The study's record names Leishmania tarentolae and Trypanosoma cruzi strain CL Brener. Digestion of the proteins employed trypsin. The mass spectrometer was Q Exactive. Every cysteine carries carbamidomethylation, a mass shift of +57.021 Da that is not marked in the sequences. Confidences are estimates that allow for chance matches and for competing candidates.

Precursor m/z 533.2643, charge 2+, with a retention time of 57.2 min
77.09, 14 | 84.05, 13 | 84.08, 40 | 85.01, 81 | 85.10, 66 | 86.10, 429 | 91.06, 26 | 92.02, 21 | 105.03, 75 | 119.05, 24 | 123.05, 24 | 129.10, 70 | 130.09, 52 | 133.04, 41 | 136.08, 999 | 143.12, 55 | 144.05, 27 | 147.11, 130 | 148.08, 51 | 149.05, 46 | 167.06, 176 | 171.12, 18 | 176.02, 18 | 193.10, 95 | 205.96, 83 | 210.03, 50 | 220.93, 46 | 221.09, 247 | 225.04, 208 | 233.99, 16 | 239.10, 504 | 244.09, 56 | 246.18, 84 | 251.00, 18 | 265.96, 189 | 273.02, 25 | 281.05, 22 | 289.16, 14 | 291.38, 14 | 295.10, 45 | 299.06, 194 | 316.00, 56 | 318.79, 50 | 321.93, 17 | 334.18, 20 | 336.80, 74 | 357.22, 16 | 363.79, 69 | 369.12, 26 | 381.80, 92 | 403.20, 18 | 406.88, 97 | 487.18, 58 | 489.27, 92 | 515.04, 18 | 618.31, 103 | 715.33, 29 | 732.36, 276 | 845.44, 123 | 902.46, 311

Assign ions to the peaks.
84.05: immonium E-H2O, 84.08: immonium K-NH3, 86.10: immonium L/I, 129.10: y1-H2O, 130.09: y1-NH3, 136.08: immonium Y, 143.12: int. GL-CO, 147.11: y1, 171.12: int. GL, 193.10: a2, 221.09: b2, 244.09: int. NE, 246.18: y2, 334.18: b3, 357.22: y3-H2O, 487.18: int. NENE, 489.27: y4, 618.31: y5, 715.33: y6-NH3, 732.36: y6, 845.44: y7, 902.46: y8

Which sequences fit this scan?
- YGLNENEVK	99%

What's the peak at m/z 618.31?
m/z 618.31 is identified as y5, representing the last 5 residues (ENEVK), charge 1+.

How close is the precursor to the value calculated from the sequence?
Theoretical m/z = 533.2642, thus error = +0.2 ppm.

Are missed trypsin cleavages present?
No site was missed.

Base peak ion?
The ion observed at m/z 136.08 is immonium Y. It represents the immonium ion of tyrosine.